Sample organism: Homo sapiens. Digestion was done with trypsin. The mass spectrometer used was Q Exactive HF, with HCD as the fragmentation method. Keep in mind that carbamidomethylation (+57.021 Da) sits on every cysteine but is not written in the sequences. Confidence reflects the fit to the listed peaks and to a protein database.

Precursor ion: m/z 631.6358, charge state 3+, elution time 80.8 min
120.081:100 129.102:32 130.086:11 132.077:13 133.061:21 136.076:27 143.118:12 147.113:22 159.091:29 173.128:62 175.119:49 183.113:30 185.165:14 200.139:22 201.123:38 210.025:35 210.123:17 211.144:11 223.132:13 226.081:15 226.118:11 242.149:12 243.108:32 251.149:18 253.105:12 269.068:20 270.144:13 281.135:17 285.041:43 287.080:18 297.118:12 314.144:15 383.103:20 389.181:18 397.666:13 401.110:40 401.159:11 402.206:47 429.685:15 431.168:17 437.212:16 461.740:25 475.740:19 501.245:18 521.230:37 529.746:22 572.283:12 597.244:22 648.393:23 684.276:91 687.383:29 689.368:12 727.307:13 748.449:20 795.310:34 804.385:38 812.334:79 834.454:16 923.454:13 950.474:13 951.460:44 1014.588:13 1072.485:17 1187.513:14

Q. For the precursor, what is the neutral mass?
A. The neutral mass is 1891.886 Da, from (m/z − 1.00728) × 3.

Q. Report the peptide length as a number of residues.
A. 15 residues.

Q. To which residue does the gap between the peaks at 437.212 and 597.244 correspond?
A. The spacing of 160.032 matches cysteine (C) with carbamidomethylation, whose residue mass is 160.031.

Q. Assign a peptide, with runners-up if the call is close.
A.
#1 QVVIHEDFIQSCFDR [0.99]

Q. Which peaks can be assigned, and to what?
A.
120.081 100 immonium F
129.102 32 ?
130.086 11 ?
132.077 13 ?
133.061 21 ?
136.076 27 ?
143.118 12 ?
147.113 22 ?
159.091 29 ?
173.128 62 ?
175.119 49 y_1
183.113 30 ?
185.165 14 ?
200.139 22 a_2
201.123 38 ?
210.025 35 ?
210.123 17 b_2-H2O
211.144 11 ?
223.132 13 ?
226.081 15 ?
226.118 11 ?
242.149 12 internal-IQ
243.108 32 ?
251.149 18 internal-IH
253.105 12 ?
269.068 20 ?
270.144 13 ?
281.135 17 ?
285.041 43 ?
287.080 18 ?
297.118 12 ?
314.144 15 ?
383.103 20 ?
389.181 18 ?
397.666 13 y_6-H2O++
401.110 40 ?
401.159 11 ?
402.206 47 b_7-H2O++
429.685 15 ?
431.168 17 ?
437.212 16 y_3
461.740 25 ?
475.740 19 b_8-H2O++
501.245 18 ?
521.230 37 ?
529.746 22 ?
572.283 12 ?
597.244 22 y_4
648.393 23 ?
684.276 91 y_5
687.383 29 ?
689.368 12 ?
727.307 13 y_11++
748.449 20 ?
795.310 34 y_6-NH3
804.385 38 b_7-NH3
812.334 79 y_6
834.454 16 ?
923.454 13 ?
950.474 13 b_8-H2O
951.460 44 b_8-NH3
1014.588 13 ?
1072.485 17 y_8
1187.513 14 y_9

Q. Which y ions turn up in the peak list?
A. y1, y3, y4, y5, y6, y8, y9 and y11.

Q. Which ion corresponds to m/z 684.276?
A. m/z 684.276 is labelled y_5, which refers to the last 5 residues (SCFDR), charge 1+.

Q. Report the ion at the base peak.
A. mz=120.081; ion=immonium F; description=the immonium ion of phenylalanine

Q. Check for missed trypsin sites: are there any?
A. No missed cleavages.